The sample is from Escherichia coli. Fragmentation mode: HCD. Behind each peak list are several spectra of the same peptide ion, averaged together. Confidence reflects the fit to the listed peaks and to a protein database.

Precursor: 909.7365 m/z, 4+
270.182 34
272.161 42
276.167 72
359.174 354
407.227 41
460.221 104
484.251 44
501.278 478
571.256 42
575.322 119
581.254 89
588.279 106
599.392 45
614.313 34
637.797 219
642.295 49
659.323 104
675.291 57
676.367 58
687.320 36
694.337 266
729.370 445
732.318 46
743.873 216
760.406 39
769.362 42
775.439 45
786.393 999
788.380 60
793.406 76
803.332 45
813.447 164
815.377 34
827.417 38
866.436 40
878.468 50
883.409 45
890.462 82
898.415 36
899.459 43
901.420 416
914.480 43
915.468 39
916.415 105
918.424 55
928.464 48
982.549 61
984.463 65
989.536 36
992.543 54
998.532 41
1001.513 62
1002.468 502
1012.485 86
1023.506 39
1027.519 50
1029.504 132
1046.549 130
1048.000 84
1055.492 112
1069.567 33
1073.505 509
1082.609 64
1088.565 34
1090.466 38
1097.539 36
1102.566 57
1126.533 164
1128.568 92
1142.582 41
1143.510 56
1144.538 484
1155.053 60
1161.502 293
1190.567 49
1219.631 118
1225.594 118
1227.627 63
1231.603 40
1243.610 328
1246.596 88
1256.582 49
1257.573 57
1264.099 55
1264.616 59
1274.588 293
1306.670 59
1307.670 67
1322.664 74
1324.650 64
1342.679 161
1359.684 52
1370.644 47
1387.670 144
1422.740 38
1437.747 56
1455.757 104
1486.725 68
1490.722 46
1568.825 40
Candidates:
* ITLQN(+0.98)GKLNVPENPIIPYIEGDGIGVDVTPAM(+15.99)LK, probability 70%
* ITLQNGKLN(+0.98)VPENPIIPYIEGDGIGVDVTPAM(+15.99)LK, probability 10%
* ITLQNGKLNVPEN(+0.98)PIIPYIEGDGIGVDVTPAM(+15.99)LK, probability 5%
Protein: Isocitrate dehydrogenase [NADP] (icd, P08200)
Species: Escherichia coli
Interpreted peaks for the leading candidate:
ion	m/z
y3	407.227
y5	575.322
y6-NH3	659.323
y6	676.367
b14^2	760.406
y7	775.439
y8	890.462
y10-CH4SO	982.549
y9	989.536
y10-NH3	1029.504
y10	1046.549
b10	1082.609
y11-NH3	1142.582
b13	1422.740